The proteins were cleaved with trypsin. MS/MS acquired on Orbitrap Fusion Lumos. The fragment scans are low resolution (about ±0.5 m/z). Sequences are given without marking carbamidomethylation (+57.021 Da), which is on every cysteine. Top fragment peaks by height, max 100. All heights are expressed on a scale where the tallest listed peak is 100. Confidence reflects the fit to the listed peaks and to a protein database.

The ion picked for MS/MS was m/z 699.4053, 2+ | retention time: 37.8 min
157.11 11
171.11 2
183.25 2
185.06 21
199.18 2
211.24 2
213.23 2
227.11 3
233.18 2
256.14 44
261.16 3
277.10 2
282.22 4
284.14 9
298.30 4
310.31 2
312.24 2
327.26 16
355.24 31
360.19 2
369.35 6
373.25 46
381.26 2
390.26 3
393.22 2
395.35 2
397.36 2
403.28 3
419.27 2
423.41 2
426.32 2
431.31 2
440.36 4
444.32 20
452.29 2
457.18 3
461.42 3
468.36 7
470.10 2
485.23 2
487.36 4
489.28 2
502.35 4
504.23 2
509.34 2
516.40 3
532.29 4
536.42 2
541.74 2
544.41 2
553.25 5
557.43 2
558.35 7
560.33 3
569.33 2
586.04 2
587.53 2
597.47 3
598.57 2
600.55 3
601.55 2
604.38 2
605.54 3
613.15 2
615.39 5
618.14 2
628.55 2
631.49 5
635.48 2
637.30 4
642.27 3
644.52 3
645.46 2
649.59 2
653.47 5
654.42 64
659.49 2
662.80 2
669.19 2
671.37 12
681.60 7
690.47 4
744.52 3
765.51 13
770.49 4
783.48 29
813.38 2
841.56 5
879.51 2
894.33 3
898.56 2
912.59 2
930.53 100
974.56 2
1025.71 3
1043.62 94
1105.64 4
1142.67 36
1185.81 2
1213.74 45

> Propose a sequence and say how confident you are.
1) AIAVLFEPIAPEK, 99%

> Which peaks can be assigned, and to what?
[(157.11, "a2"), (185.06, "b2"), (256.14, "b3"), (327.26, "a4"), (355.24, "b4"), (373.25, "y3"), (440.36, "a5"), (444.32, "y4"), (468.36, "b5"), (557.43, "y5"), (597.47, "b6-H2O"), (615.39, "b6"), (637.30, "y6-NH3"), (654.42, "y6"), (690.47, "precursor-H2O^2"), (744.52, "b7"), (765.51, "y7-H2O"), (783.48, "y7"), (841.56, "b8"), (912.59, "y8-H2O"), (930.53, "y8"), (1025.71, "b10"), (1043.62, "y9"), (1142.67, "y10"), (1213.74, "y11")]